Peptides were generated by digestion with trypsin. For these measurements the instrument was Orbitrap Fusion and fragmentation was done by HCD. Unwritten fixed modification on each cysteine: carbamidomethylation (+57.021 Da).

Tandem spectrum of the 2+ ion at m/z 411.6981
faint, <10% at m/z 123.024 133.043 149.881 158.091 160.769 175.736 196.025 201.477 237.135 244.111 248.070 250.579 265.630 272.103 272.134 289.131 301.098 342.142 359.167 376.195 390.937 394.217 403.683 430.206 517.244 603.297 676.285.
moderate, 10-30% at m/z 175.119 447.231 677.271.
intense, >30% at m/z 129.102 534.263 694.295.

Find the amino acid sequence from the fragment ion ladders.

The neutral mass calculated from the precursor m/z 411.6981 and charge 2+ is 821.382 Da.

Starting from water plus a proton (19.018), the y series reads from the C-terminus:
y1 175.119: +156.101 = R
y3 376.195: +201.076 = a mass that would fit N + S
y4 447.231: +71.036 = A
y5 534.263: +87.032 = S
y6 694.295: +160.032 = C(+57.02)
Delta mass, final y ion to intact peptide (MH+): 128.09 = K

The steps fix KCSA<201.076>R, where a mass stands for residues that they leave open.

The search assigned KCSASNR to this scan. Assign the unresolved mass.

201.076 Da is SN, whose residues add up to 201.075.
Total: 821.381 Da calculated, 821.382 Da from the precursor.

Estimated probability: 0.99
Explained peaks: 175.12 [y1], 376.20 [y3], 447.23 [y4], 534.26 [y5], 694.30 [y6], 289.13 [b2], 158.09 [y1-NH3], 272.13 [y2-NH3], 359.17 [y3-NH3], 430.21 [y4-NH3], 676.29 [y6-H2O], 677.27 [y6-NH3], 272.10 [b2-NH3], 248.07 [internal CS], 133.04 [Imm-C(cam)]